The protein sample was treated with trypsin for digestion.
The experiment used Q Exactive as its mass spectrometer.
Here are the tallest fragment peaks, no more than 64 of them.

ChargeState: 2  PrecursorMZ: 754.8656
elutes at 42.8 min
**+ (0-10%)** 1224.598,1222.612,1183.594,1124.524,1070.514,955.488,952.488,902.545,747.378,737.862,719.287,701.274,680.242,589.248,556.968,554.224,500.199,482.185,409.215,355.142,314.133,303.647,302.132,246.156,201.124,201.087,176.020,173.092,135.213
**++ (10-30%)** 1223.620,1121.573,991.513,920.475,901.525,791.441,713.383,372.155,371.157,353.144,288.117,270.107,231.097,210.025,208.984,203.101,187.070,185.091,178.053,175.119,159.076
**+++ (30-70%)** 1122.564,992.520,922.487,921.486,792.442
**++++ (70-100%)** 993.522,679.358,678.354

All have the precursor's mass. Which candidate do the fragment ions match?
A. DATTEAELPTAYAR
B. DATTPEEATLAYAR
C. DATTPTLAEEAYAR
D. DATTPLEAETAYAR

Select A (DATTEAELPTAYAR).

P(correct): 99%
Fragment matches:
y6: 678.354
b4-H2O: 371.157
b3-H2O: 270.107
y7: 791.441
b2: 187.070
b3: 288.117
y9: 991.513
y1: 175.119
y8: 920.475
a2: 159.076
b5-H2O: 500.199
y2: 246.156
int(TEA): 302.132
b6: 589.248
y3: 409.215